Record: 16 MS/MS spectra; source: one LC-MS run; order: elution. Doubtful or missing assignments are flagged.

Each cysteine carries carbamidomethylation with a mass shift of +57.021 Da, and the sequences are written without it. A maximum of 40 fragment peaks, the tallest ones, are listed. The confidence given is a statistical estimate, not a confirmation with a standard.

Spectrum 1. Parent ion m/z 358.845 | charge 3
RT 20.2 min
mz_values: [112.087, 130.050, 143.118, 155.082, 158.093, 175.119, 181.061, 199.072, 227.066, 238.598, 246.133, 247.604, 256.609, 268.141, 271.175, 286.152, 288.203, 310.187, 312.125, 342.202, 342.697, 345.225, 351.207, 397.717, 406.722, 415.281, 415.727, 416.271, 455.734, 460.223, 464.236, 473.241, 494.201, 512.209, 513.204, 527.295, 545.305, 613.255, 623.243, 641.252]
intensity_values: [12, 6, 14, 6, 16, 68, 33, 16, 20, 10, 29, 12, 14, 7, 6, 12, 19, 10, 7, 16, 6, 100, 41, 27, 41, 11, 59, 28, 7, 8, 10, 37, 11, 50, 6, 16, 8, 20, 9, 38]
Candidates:
#1 EDEREAGLR, probability 99%
PTMs: none | Molecular formula: C42H71N15O18 | Cleavages seen: 7 of 8
Annotated peaks: 175.119 is y1 | 288.203 is y2 | 345.225 is y3 | 545.305 is y5 | 351.207 is y6^2 | 415.727 is y7^2 | 473.241 is y8^2 | 158.093 is y1-NH3 | 271.175 is y2-NH3 | 527.295 is y5-H2O | 342.202 is y6-H2O^2 | 342.697 is y6-NH3^2 | 406.722 is y7-H2O^2 | 464.236 is y8-H2O^2 | 227.066 is b2-H2O | 512.209 is b4-H2O | 256.609 is b4-H2O^2 | 641.252 is b5-H2O | 268.141 is internal-ER-H2O | 286.152 is internal-ER | 112.087 is immonium R-NH3

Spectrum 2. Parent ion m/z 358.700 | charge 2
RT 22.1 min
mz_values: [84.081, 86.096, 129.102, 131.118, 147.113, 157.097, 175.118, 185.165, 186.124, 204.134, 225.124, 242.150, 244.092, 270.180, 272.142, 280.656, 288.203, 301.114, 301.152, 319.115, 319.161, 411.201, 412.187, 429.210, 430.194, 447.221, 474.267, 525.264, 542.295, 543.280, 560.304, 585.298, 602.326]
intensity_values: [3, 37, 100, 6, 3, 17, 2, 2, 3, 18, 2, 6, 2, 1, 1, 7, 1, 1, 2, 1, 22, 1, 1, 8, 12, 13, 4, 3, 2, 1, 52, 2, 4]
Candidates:
#1 GVLQDGK, probability 85%
PTMs: none | Molecular formula: C30H53N9O11 | Cleavages seen: 5 of 6
Annotated peaks: 147.113 is y1 | 204.134 is y2 | 319.161 is y3 | 447.221 is y4 | 560.304 is y5 | 280.656 is y5^2 | 157.097 is b2 | 270.180 is b3 | 186.124 is y2-H2O | 301.152 is y3-H2O | 429.210 is y4-H2O | 430.194 is y4-NH3 | 542.295 is y5-H2O | 543.280 is y5-NH3 | 272.142 is y5-NH3^2 | 129.102 is a2 | 242.150 is internal-LQ | 244.092 is internal-QD | 301.114 is internal-QDG | 84.081 is immonium K-NH3 | 86.096 is immonium L/I

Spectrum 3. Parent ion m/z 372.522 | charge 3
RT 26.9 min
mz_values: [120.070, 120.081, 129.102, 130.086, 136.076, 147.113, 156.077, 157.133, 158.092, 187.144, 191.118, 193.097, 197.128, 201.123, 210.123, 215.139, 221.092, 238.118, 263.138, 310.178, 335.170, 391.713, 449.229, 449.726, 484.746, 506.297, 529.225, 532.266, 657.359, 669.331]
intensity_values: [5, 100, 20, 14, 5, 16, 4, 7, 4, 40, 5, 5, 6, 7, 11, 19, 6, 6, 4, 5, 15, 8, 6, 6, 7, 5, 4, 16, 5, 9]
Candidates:
#1 FADLHGQAEK, probability 95%
PTMs: none | Molecular formula: C49H74N14O16 | Cleavages seen: 6 of 9
Annotated peaks: 147.113 is y1 | 532.266 is y5 | 669.331 is y6 | 335.170 is y6^2 | 391.713 is y7^2 | 449.229 is y8^2 | 484.746 is y9^2 | 129.102 is y1-H2O | 130.086 is y1-NH3 | 191.118 is a2 | 120.081 is immonium F | 449.726 is y8^2 isotope

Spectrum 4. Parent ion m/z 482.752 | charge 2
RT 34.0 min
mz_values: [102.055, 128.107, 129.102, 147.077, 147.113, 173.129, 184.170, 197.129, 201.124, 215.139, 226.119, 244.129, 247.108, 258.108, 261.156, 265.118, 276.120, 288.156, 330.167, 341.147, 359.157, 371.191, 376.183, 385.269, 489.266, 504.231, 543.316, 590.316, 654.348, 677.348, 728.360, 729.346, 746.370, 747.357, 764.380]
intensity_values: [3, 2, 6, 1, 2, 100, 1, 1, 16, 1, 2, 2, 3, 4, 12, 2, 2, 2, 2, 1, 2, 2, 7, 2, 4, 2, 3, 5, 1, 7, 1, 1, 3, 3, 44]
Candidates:
#1 SISSTLDNK, probability 99%
PTMs: none | Molecular formula: C39H69N11O17 | Cleavages seen: 7 of 8
Annotated peaks: 147.113 is y1 | 261.156 is y2 | 376.183 is y3 | 489.266 is y4 | 590.316 is y5 | 677.348 is y6 | 764.380 is y7 | 201.124 is b2 | 288.156 is b3 | 129.102 is y1-H2O | 244.129 is y2-NH3 | 359.157 is y3-NH3 | 746.370 is y7-H2O | 747.357 is y7-NH3 | 173.129 is a2 | 197.129 is internal-TL-H2O | 215.139 is internal-TL | 258.108 is internal-SST-H2O | 276.120 is internal-SST | 330.167 is internal-TLD

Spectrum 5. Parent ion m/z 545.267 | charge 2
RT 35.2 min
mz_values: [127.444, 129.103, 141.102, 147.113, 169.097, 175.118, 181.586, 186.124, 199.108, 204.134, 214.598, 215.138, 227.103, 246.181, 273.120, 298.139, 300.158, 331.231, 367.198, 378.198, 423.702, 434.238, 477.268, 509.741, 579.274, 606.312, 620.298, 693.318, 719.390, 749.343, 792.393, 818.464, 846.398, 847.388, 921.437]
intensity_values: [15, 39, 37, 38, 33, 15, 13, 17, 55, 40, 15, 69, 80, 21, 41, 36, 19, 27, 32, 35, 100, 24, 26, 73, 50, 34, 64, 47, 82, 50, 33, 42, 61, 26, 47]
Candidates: unassigned
Several fragments fit a peptide of similar m/z: SGQVLEVSGSK [z=2] - 147.113 is y1 | 273.120 is b3 | 378.198 is y4 | 477.268 is y5 | 606.312 is y6 | 719.390 is y7 | 818.464 is y8

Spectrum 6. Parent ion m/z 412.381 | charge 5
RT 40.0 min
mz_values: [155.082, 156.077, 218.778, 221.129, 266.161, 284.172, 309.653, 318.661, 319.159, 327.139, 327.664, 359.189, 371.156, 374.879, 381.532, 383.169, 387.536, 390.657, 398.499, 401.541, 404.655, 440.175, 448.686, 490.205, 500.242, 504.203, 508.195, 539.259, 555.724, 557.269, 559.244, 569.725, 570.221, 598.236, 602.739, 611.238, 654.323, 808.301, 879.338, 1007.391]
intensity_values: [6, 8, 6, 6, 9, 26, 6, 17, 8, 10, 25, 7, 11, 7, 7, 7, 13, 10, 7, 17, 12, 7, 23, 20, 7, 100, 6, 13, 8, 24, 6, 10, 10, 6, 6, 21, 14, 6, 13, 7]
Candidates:
#1 EGDSHYHAQMTFPGTDHK, probability 60%
Annotated peaks: 284.172 is y2 | 500.242 is y4 | 557.269 is y5 | 654.323 is y6 | 327.664 is y6^2 | 218.778 is y6^3 | 266.161 is y2-H2O | 539.259 is y5-H2O | 318.661 is y6-H2O^2 | 808.301 is b7-H2O | 404.655 is b7-H2O^2 | 879.338 is b8-H2O | 440.175 is b8-H2O^2 | 1007.391 is b9-H2O | 504.203 is b9-H2O^2 | 569.725 is b10-H2O^2 | 155.082 is internal-PG | 371.156 is internal-PGTD

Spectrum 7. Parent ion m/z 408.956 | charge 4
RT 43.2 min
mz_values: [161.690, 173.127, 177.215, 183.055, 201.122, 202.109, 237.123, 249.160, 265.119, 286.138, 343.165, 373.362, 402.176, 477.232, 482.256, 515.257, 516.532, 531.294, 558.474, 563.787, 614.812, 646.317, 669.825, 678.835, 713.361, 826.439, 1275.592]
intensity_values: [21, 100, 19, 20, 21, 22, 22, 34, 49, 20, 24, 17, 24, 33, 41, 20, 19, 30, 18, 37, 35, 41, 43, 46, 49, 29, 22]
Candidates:
#1 IYETYHLHVTNDK, probability 98%
PTMs: none | Molecular formula: C74H109N19O23 | Cleavages seen: 6 of 12
Annotated peaks: 477.232 is y4 | 713.361 is y6 | 826.439 is y7 | 482.256 is y8^2 | 563.787 is y9^2 | 678.835 is y11^2 | 669.825 is y11-H2O^2 | 249.160 is a2 | 402.176 is internal-TYH

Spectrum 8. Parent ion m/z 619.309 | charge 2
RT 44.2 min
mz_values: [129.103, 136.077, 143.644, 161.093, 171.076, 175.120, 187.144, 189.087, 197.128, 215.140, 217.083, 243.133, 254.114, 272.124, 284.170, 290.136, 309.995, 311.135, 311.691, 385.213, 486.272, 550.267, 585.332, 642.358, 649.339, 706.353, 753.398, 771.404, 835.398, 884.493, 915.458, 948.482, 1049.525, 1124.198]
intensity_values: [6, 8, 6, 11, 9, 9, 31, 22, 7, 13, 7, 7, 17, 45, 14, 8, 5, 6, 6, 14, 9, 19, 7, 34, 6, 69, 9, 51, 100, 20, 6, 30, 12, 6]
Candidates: no peptide assigned

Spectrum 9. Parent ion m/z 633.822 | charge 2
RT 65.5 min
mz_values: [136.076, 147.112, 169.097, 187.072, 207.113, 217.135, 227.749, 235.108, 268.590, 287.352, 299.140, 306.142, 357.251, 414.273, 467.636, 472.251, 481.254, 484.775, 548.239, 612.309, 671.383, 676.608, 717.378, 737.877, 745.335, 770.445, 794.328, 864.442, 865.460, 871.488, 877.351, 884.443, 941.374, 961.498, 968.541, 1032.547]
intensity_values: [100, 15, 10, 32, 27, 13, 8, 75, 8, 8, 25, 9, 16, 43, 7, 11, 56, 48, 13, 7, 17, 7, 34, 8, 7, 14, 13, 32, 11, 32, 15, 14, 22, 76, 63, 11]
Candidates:
#1 YAAPFSTDPVAK, probability 95%
PTMs: none | Molecular formula: C59H87N13O18 | Cleavages seen: 6 of 11
Annotated peaks: 147.112 is y1 | 414.273 is y4 | 717.378 is y7 | 864.442 is y8 | 961.498 is y9 | 481.254 is y9^2 | 1032.547 is y10 | 235.108 is b2 | 306.142 is b3 | 472.251 is y9-H2O^2 | 207.113 is a2 | 169.097 is internal-AP | 548.239 is internal-PFSTD | 136.076 is immonium Y

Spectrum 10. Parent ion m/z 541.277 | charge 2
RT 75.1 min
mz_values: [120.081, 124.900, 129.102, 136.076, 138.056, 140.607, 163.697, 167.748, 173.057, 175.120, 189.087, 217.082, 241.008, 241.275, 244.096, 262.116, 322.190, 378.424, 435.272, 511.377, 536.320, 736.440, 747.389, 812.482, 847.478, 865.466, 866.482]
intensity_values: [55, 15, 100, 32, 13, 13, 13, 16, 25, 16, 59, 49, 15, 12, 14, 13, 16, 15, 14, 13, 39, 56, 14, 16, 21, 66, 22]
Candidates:
#1 SEESLTLFR, probability 85%
PTMs: none | Molecular formula: C47H76N12O17 | Cleavages seen: 6 of 8
Annotated peaks: 175.120 is y1 | 322.190 is y2 | 435.272 is y3 | 536.320 is y4 | 736.440 is y6 | 865.466 is y7 | 217.082 is b2 | 847.478 is y7-H2O | 189.087 is a2 | 120.081 is immonium F

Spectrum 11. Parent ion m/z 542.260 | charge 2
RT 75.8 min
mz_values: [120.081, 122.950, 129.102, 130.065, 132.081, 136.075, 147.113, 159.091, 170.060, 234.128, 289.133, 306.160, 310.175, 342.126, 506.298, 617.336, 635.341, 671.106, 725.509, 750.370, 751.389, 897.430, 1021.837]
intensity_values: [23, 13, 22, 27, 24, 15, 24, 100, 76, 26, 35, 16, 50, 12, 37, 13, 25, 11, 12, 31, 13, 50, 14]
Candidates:
#1 WFDEPVYK, probability 98%
PTMs: none | Molecular formula: C54H70N10O14 | Cleavages seen: 6 of 7
Annotated peaks: 147.113 is y1 | 310.175 is y2 | 506.298 is y4 | 635.341 is y5 | 750.370 is y6 | 897.430 is y7 | 129.102 is y1-H2O | 617.336 is y5-H2O | 306.160 is a2 | 120.081 is immonium F | 136.075 is immonium Y | 159.091 is immonium W

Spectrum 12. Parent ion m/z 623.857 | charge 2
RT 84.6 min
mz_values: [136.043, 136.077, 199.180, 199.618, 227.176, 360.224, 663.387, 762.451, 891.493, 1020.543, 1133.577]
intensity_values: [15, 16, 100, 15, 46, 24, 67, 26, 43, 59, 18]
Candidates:
#1 LLEEVGFVNVK, probability 98%
PTMs: none | Molecular formula: C58H95N13O17 | Cleavages seen: 5 of 10
Annotated peaks: 360.224 is y3 | 663.387 is y6 | 762.451 is y7 | 891.493 is y8 | 1020.543 is y9 | 227.176 is b2 | 199.180 is a2

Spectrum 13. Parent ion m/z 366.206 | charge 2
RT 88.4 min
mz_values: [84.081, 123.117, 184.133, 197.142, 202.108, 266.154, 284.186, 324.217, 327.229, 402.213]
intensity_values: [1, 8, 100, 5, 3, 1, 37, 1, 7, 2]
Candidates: none found

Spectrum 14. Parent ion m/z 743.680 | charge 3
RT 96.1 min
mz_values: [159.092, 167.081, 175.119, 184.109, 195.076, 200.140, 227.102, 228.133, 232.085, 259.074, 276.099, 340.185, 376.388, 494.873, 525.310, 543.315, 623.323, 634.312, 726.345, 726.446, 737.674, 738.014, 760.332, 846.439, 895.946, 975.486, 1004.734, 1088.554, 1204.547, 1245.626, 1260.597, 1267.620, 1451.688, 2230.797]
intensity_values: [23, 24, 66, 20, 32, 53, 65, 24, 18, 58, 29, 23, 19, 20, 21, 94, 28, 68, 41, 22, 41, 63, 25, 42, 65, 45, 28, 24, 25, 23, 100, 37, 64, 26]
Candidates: no reliable match

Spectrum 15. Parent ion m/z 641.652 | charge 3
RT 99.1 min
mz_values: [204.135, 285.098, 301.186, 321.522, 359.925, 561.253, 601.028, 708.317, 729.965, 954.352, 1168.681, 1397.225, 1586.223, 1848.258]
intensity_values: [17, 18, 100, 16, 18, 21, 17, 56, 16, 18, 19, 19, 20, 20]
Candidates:
#1 HM(ox)YLFPNFNDITIPGK, probability 90%
PTMs: oxidation on M2 | Molecular formula: C90H131N21O24S | Cleavages seen: 5 of 15
Annotated peaks: 204.135 is y2 | 301.186 is y3 | 285.098 is b2 | 561.253 is b4 | 708.317 is b5

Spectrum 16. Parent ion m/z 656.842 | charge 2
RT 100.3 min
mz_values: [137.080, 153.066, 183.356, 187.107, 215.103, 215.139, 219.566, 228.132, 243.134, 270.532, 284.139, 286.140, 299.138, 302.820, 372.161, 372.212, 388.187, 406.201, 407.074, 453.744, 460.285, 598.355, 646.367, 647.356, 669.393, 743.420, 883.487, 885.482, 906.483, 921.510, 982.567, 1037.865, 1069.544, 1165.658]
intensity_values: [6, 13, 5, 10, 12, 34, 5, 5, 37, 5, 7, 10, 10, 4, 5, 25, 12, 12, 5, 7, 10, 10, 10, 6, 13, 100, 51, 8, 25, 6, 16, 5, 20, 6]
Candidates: no peptide assigned

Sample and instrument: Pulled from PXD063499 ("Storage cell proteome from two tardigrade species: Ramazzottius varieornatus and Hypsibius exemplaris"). Organisms in this study: Ramazzottius varieornatus and Hypsibius exemplaris. Sample conditions: material: storage cells; treatment: starved 48 h. The proteins were cleaved with trypsin. Spectra from Orbitrap Exploris 480, fragmentation method HCD.